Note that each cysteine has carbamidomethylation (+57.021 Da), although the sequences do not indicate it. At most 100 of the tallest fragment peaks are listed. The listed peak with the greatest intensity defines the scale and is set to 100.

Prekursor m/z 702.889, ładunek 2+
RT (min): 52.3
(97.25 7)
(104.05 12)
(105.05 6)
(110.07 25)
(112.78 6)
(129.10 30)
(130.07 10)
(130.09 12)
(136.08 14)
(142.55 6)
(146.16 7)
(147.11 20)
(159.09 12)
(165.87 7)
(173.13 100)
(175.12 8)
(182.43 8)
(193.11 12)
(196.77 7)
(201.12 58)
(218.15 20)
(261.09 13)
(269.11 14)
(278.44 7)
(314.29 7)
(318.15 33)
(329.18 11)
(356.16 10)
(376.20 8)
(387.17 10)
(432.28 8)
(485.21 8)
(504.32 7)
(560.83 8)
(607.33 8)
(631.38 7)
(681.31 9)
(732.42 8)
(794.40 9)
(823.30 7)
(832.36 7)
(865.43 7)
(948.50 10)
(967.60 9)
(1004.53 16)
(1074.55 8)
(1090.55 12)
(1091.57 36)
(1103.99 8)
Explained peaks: 147.11 y1; 218.15 y2; 432.28 y4; 631.38 y6; 732.42 y7; 1004.53 y10; 1091.57 y11; 201.12 b2; 129.10 y1-H2O; 130.09 y1-NH3; 1074.55 y11-NH3; 173.13 a2
Top hit: SIISGTNTQALTAK 99%
Molecular formula: C59H105N17O22
Calculated monoisotopic mass: 1403.7620 Da
Share of listed intensity explained: 47%
Bond coverage: 8 of 13
Protein: Rho GTPase-activating protein 17 (arhgap17a, A0A8C4GPL9)
Location: 173-186
Organism: Dicentrarchus labrax
Neutral mass: 1403.763 Da

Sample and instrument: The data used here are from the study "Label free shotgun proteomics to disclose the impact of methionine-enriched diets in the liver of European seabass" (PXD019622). Biological source: Dicentrarchus labrax. Proteins were digested with trypsin. Data were collected on Q Exactive.